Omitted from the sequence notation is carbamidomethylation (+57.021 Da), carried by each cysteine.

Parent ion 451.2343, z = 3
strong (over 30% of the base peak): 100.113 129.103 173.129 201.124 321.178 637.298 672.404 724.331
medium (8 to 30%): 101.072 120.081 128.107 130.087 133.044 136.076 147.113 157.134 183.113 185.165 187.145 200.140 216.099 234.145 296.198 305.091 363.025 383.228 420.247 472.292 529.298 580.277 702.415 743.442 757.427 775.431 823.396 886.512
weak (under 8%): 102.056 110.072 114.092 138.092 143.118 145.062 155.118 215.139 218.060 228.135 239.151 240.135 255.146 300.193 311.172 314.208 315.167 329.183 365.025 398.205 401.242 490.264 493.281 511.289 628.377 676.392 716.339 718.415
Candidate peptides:
1. VTISQVSGCVSSK, probability 0.99
Monoisotopic mass: 1350.6813 Da
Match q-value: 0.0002
From protein: SprC (sprC, A1E5U3)
Organism: Flavobacterium johnsoniae
Order not fixed by the main ion series: V1-T2
Peak identities:
* 101.072 = imm. Q
* 129.103 = y1-H2O
* 130.087 = y1-NH3
* 133.044 = imm. C(cam)
* 145.062 = SG internal
* 147.113 = y1
* 173.129 = a2
* 183.113 = b2-H2O
* 187.145 = TI-CO internal
* 200.140 = QV-CO internal
* 201.124 = b2
* 215.139 = TI internal
* 216.099 = SQ internal
* 218.060 = GC internal
* 228.135 = QV internal
* 234.145 = y2
* 296.198 = b3-H2O
* 305.091 = SGC internal
* 311.172 = ISQ-H2O internal
* 314.208 = b3
* 315.167 = SQV internal
* 321.178 = y3
* 329.183 = ISQ internal
* 383.228 = b4-H2O
* 401.242 = b4
* 420.247 = y4
* 511.289 = b5-H2O
* 529.298 = b5
* 580.277 = y5
* 637.298 = y6
* 724.331 = y7
* 823.396 = y8

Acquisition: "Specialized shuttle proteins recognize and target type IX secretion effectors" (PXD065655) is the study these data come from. Sample source (organism): Flavobacterium johnsoniae. Recorded for this sample: strain: CJ1827 (streptomycin-resistant derivative of ATCC 17061); material: cell lysate; medium: Casitone Yeast Extract (CYE); extract: anti-GFP co-immunoprecipitation after DSSO cross-linking. The enzyme used for digestion was trypsin. Spectra from Q Exactive Plus. Charge deconvolution was applied to those fragments whose charge was readable.